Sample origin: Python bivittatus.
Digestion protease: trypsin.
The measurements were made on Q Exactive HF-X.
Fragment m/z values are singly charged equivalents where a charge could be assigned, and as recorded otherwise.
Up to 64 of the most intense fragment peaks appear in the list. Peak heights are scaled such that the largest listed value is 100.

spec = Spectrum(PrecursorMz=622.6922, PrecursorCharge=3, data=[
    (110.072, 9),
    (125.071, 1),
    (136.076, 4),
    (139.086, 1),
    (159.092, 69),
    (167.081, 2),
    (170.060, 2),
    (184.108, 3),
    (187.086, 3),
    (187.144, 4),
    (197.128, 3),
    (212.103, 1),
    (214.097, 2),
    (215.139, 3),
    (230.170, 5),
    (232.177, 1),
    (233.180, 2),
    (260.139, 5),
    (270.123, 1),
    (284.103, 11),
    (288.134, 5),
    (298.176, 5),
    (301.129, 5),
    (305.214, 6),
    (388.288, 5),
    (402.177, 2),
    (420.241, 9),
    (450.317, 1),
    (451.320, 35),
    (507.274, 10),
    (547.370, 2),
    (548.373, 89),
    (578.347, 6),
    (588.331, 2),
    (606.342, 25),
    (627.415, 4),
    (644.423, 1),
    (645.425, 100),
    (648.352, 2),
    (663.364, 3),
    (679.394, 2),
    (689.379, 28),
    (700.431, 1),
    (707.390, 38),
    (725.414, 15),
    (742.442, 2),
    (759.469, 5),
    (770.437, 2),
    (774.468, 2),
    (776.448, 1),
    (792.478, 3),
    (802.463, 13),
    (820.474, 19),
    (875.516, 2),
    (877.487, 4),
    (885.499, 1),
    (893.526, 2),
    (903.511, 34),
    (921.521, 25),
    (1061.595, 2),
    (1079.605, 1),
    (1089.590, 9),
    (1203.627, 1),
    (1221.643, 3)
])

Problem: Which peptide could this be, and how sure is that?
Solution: (tmtpro)-DSVTLTWNPPK(tmtpro)
Probability correct: 99%
Other possibilities: -

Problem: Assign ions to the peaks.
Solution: {"159.092": "immonium W", "184.108": "int. NP-CO", "187.144": "int. TL-CO", "197.128": "int. TL-H2O", "212.103": "int. NP", "215.139": "int. TL", "260.139": "int. TW-CO", "270.123": "int. TW-H2O", "288.134": "int. TW", "301.129": "int. WN", "305.214": "tag ion", "402.177": "int. TWN", "420.241": "b1", "451.320": "y1", "507.274": "b2", "548.373": "y2", "578.347": "a3", "588.331": "b3-H2O", "606.342": "b3", "627.415": "y3-H2O", "645.425": "y3", "679.394": "a4", "689.379": "b4-H2O", "707.390": "b4", "742.442": "y4-NH3", "759.469": "y4", "792.478": "a5", "802.463": "b5-H2O", "820.474": "b5", "893.526": "a6", "903.511": "b6-H2O", "921.521": "b6", "1089.590": "b7-H2O", "1203.627": "b8-H2O", "1221.643": "b8"}

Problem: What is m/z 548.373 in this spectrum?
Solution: Assignment for m/z 548.373: y2, i.e. the last 2 residues (PK), charge 1+.

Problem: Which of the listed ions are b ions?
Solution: b1, b2, b3, b4, b5, b6 and b8.

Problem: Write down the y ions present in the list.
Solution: y1, y2, y3 and y4.